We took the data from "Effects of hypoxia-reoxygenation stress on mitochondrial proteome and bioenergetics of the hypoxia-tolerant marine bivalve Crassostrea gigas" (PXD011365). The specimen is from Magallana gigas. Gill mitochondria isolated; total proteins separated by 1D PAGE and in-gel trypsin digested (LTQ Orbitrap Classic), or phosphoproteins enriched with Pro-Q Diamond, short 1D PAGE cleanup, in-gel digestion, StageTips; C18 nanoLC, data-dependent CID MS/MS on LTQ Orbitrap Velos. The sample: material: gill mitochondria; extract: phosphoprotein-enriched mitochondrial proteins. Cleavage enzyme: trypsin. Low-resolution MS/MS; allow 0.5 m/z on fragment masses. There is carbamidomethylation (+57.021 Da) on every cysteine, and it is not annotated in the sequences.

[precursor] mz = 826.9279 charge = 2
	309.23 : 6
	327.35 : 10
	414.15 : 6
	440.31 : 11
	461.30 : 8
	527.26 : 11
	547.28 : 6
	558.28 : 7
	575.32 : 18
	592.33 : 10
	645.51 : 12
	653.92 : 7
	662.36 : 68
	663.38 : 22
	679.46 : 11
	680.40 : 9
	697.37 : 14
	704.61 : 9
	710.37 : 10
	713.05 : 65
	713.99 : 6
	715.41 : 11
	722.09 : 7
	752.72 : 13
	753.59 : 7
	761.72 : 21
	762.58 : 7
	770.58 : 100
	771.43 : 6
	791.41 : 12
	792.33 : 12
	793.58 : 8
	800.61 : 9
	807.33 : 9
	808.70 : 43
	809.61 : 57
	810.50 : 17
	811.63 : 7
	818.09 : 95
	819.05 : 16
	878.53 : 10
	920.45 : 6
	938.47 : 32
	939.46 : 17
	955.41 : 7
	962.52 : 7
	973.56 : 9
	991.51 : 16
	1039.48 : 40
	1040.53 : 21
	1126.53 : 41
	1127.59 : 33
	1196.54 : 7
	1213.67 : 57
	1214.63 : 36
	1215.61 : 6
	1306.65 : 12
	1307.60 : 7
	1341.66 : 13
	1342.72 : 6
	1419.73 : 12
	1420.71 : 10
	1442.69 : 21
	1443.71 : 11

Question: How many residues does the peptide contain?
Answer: Length: 15 residues.

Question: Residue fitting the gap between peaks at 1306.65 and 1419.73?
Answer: Gap of 113.08 observed, consistent with residue mass 113.08 for leucine or isoleucine (L/I).

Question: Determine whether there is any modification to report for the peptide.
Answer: None.

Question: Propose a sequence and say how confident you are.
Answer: LPTQSSTLYSNNISK [confident]

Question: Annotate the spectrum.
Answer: 440.31: b4, 461.30: y4, 527.26: b5, 558.28: y5-NH3, 575.32: y5, 662.36: y6, 663.38: y6 isotope, 697.37: b7-H2O, 713.05: y13-H2O(2+), 715.41: b7, 722.09: y13(2+), 770.58: y14(2+), 807.33: y7-H2O, 818.09: prec-H2O(2+), 920.45: y8-H2O, 938.47: y8, 939.46: y8 isotope, 973.56: b9-H2O, 991.51: b9, 1039.48: y9, 1040.53: y9 isotope, 1126.53: y10, 1127.59: y10 isotope, 1196.54: y11-NH3, 1213.67: y11, 1214.63: y11 isotope, 1306.65: b12, 1307.60: b12 isotope, 1341.66: y12, 1342.72: y12 isotope, 1419.73: b13, 1420.71: b13 isotope, 1442.69: y13, 1443.71: y13 isotope

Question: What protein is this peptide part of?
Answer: NAD(P) transhydrogenase, mitochondrial (CGI_10012611, K1QU53), residues 573 to 587.